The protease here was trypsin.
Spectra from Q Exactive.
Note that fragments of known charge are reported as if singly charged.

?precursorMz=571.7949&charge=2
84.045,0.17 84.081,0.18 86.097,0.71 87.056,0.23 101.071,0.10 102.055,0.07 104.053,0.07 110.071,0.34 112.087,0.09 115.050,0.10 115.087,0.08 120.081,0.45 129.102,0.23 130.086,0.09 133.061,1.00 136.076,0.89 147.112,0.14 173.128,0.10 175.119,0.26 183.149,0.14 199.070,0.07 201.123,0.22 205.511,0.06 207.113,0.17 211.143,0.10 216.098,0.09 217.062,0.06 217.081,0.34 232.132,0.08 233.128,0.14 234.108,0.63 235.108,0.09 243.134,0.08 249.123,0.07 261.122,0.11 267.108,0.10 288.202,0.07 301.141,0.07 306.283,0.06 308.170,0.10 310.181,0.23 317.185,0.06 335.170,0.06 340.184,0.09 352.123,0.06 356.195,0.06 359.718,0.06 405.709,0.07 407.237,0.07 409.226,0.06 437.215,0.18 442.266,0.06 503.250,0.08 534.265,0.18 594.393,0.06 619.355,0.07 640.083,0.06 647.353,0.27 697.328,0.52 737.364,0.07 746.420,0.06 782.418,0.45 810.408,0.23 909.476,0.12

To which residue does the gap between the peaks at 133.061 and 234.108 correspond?
Gap 101.047: threonine (T), residue mass 101.048.

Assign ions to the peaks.
133.061  y1 +N
234.108  y2 +T
261.122  b2 +YP
503.250  b4 +IE
697.328  b6 +HG
810.408  b7 +I
405.709  b7++
909.476  b8 +V
115.050  y1-H2O
216.098  y2-H2O
217.081  y2-NH3
356.195  b3-H2O
233.128  a2
782.418  a7
173.128  int. VT-CO
183.149  int. PI-CO
201.123  int. VT
211.143  int. PI
243.134  int. IE
267.108  int. EH
308.170  int. HGI
340.184  int. PIE
407.237  int. HGIV
437.215  int. IEHG
534.265  int. PIEHG
647.353  int. PIEHGI
84.045  imm. E-H2O
86.097  imm. L/I
87.056  imm. N
102.055  imm. E
110.071  imm. H
136.076  imm. Y

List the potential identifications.
YPIEHGIVTN
Assignment confidence: firm